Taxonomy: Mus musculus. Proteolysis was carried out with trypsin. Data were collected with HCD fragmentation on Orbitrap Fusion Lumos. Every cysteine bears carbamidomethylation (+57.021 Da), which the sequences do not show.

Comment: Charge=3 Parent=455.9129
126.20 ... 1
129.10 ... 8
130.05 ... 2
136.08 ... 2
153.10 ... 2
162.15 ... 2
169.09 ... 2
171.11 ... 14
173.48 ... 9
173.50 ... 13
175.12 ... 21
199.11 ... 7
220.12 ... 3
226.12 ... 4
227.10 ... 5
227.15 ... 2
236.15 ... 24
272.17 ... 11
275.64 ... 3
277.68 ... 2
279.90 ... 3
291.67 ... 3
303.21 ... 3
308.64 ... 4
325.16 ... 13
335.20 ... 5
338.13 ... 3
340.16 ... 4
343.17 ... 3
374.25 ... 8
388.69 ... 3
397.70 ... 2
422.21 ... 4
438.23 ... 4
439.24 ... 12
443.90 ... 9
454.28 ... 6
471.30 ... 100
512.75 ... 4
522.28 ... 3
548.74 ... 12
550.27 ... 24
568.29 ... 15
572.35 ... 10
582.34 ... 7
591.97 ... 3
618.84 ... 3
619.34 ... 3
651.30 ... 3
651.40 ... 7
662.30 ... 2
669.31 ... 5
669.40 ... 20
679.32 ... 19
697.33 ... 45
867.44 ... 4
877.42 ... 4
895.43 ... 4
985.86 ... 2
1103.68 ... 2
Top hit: EGRPQEPTPAKR
ID confidence: secure, 99%
Lower-ranked matches: nothing close
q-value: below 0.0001
Measured neutral mass: 1364.717 Da
Order not shown by the fragments: G2-R3, P4-Q5
Labelled peaks: 171.11 internal-PT-28 | 175.12 y_1 | 199.11 internal-PT | 226.12 internal-PQ | 227.10 internal-EP | 236.15 y_4(2+) | 275.64 b_5-18(2+) | 277.68 y_5-18(2+) | 303.21 y_2 | 325.16 b_3-18 | 335.20 y_6(2+) | 340.16 b_6-18(2+) | 343.17 b_3 | 374.25 y_3 | 388.69 b_7-18(2+) | 397.70 b_7(2+) | 422.21 b_4-18 | 439.24 internal-GRPQ | 454.28 y_4-17 | 471.30 y_4 | 550.27 b_5-18 | 568.29 b_5 | 572.35 y_5 | 618.84 y_11(2+) | 619.34 y_11(2+) M+1 | 651.40 y_6-18 | 669.40 y_6 | 679.32 b_6-18 | 697.33 b_6 | 877.42 b_8-18 | 895.43 b_8